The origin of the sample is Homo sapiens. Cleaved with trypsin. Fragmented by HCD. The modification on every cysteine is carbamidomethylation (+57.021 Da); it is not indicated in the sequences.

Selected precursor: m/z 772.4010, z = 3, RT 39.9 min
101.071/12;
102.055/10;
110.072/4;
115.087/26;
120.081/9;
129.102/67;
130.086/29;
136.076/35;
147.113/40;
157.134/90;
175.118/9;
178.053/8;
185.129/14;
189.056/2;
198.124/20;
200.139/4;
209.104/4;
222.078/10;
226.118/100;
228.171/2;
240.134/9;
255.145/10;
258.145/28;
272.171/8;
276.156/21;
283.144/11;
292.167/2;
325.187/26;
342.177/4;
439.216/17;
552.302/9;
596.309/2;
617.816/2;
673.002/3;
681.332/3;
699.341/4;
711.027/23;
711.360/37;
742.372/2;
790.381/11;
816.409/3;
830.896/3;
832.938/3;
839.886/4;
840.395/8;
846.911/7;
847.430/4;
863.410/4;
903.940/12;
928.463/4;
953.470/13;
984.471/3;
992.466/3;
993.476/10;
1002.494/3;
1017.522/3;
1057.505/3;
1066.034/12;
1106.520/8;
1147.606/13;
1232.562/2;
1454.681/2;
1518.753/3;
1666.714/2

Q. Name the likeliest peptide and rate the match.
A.
#1 AIPQVKCNEQPNRVEIYEK (very strong, 99%)

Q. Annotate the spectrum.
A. imm. Q at 101.071 | imm. E at 102.055 | y1-H2O at 129.102 | y1-NH3 at 130.086 | imm. Y at 136.076 | y1 at 147.113 | a2 at 157.134 | b2 at 185.129 | internal PQ-CO at 198.124 | internal PQ at 226.118 | internal VK at 228.171 | y2-H2O at 258.145 | y2 at 276.156 | internal PQV at 325.187 | y3 at 439.216 | y4 at 552.302 | y5 at 681.332 | y17 3+ at 711.027 | y17 3+ M+1 at 711.360 | y13-H2O 2+ at 830.896 | y13 2+ at 839.886 | y13 2+ M+1 at 840.395 | y14 2+ at 903.940 | y15 2+ at 953.470 | y16 2+ at 1017.522 | y17-NH3 2+ at 1057.505 | y17 2+ at 1066.034 | y9 at 1147.606 | y12 at 1518.753